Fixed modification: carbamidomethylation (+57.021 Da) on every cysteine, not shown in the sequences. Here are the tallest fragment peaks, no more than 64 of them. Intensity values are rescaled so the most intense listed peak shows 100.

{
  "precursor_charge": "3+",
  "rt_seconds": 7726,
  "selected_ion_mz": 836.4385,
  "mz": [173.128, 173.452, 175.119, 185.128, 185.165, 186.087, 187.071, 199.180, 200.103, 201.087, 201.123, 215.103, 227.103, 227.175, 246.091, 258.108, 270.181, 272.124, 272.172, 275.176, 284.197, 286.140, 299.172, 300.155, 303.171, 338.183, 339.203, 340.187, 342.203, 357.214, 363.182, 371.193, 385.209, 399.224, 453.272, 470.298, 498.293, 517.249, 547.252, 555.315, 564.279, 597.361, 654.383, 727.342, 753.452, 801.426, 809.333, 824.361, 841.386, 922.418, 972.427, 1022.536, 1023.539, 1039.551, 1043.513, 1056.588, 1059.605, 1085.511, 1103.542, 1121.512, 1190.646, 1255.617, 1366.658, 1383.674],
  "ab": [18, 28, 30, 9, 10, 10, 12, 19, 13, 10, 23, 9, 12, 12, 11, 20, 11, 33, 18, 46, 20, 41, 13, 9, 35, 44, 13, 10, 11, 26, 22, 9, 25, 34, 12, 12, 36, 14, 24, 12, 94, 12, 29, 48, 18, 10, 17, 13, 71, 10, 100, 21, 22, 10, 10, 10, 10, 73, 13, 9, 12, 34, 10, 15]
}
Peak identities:
* 175.119 = y1 +R
* 338.183 = y2 +Y
* 564.279 = y4 +PE
* 727.342 = y5 +Y
* 841.386 = y6 +N
* 215.103 = b2 +VD
* 272.124 = b3 +G
* 385.209 = b4 +L
* 498.293 = b5 +L
* 597.361 = b6 +V
* 654.383 = b7 +G
* 753.452 = b8 +V
* 547.252 = y4-NH3
* 824.361 = y6-NH3
* 357.214 = a4
* 470.298 = a5
* 270.181 = int. LVG
* 284.197 = int. GLL
* 286.140 = int. DGL
* 299.172 = int. QGL
* 399.224 = int. DGLL
Interpretation: VDGLLVGVVANAQGLLM(ox)NYPEYR (99%)
Modifications: oxidation on M17; Monoisotopic mass: 2506.2890 Da; Share of listed intensity explained: 44%; Precursor neutral mass: 2506.294 Da; Order not shown by the fragments: V1-D2, V9-M17, P20-E21

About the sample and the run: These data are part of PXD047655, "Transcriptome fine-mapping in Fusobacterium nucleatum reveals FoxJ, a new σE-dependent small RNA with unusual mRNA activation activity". The sample under study is from Fusobacterium nucleatum subsp. nucleatum ATCC 23726. Sample conditions: strain: ATCC 23726; material: cells; genome: NZ_CP028109.1. The digest was prepared with trypsin. The mass spectrometer used was Orbitrap Fusion, with HCD as the fragmentation method.